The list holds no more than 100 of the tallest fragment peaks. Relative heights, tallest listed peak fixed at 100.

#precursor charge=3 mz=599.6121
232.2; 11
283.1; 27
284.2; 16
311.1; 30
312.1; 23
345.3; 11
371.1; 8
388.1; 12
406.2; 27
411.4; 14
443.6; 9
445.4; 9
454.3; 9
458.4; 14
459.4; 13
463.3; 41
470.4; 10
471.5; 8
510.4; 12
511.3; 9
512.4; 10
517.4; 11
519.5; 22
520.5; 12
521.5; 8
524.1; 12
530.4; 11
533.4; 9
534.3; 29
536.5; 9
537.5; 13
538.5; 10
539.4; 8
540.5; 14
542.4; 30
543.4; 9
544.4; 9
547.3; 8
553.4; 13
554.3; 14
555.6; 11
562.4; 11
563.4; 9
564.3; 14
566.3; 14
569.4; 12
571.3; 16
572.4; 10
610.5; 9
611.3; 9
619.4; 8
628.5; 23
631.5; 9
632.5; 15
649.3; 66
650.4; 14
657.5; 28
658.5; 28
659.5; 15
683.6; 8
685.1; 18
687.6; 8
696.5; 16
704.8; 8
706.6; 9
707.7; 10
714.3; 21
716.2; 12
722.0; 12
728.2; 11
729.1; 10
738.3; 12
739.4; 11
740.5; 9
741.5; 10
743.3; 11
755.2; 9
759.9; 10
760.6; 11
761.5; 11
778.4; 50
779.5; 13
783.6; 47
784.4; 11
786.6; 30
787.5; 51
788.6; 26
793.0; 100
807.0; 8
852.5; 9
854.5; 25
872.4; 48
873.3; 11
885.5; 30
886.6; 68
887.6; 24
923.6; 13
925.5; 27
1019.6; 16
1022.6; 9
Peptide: VISELGDSAFEDQC(+71.04)GR
ID confidence: good
Other candidates: none found
Mods: propionamide on C14
Formula: C74H117N21O29S
Mass error: +5.4 ppm
Share of listed intensity explained: 36%
Bonds covered: 10 of 15
Observed mass: 1795.814 Da
Fragment ions: {"793.0": "y14^2", "649.3": "y5", "778.4": "y6", "872.4": "b9", "783.6": "b14^2", "463.3": "y7^2", "542.4": "y9^2 or b5", "534.3": "y4", "925.5": "y7", "406.2": "y3", "628.5": "y11^2", "714.3": "b7", "685.1": "y12^2", "1019.6": "b10", "696.5": "b13^2 or b7-H2O", "632.5": "b12^2", "650.4": "y5 M+1", "779.5": "y6 M+1", "510.4": "b10^2", "873.3": "b9 M+1", "232.2": "y2"}

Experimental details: The sample was prepared from Arabidopsis thaliana. Experimental condition: strain: Col-0; material: whole seedlings; genotype: overexpression of GFP-ΔMRF7 (lacking DUF593); treatment: GFP-Trap pull-down; time: 2 weeks; medium: half-strength MS agar; extract: GFP-Trap co-immunoprecipitate, in-gel trypsin digest. Protein digestion was performed with trypsin. Fragmentation: CID; instrument: LTQ Orbitrap Velos. Fragment m/z values are accurate only to about 0.5.